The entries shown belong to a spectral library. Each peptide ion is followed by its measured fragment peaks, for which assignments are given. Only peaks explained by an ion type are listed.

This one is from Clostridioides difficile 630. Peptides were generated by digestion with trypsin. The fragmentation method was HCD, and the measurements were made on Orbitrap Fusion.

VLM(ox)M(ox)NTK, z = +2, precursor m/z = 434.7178
(147.114 | 283) = y1
(185.164 | 734) = a2
(509.244 | 221) = y4
(592.278 | 999) = y5-CH4SO
(656.275 | 363) = y5
(705.364 | 362) = y6-CH4SO
(769.370 | 190) = y6
Assignment confidence: 0.99

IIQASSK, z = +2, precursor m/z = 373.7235
(147.113 | 937) = y1
(199.181 | 999) = a2
(216.134 | 275) = y2-H2O
(227.175 | 118) = b2
(234.145 | 526) = y2
(303.164 | 124) = y3-H2O
(313.187 | 129) = int IQA
(321.177 | 741) = y3
(392.215 | 553) = y4
(502.262 | 383) = y5-H2O
(503.243 | 757) = y5-NH3
(520.271 | 331) = y5
(633.358 | 316) = y6
Assignment confidence: 0.99

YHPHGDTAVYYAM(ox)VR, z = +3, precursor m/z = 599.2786
(175.118 | 196) = y1
(273.133 | 89) = a2
(274.186 | 94) = y2
(301.129 | 376) = b2
(354.148 | 164) = b6++
(357.224 | 121) = y3-CH4SO
(395.668 | 335) = b7-H2O++
(404.671 | 271) = b7++
(407.168 | 149) = int PHGD
(421.221 | 119) = y3
(428.260 | 517) = y4-CH4SO
(431.191 | 213) = b8-H2O++
(440.192 | 225) = b8++
(492.259 | 553) = y4
(508.211 | 91) = int PHGDT
(535.233 | 123) = b4
(579.253 | 288) = int PHGDTA
(655.325 | 653) = y5
(754.388 | 999) = y6-CH4SO
(808.340 | 78) = b7
(818.387 | 648) = y6
(851.374 | 134) = a8
(853.453 | 214) = y7-CH4SO
(861.370 | 232) = b8-H2O
(879.373 | 495) = b8
(917.459 | 103) = y7
(950.451 | 80) = a9
(978.447 | 243) = b9
(1141.501 | 73) = b10
Assignment confidence: 0.99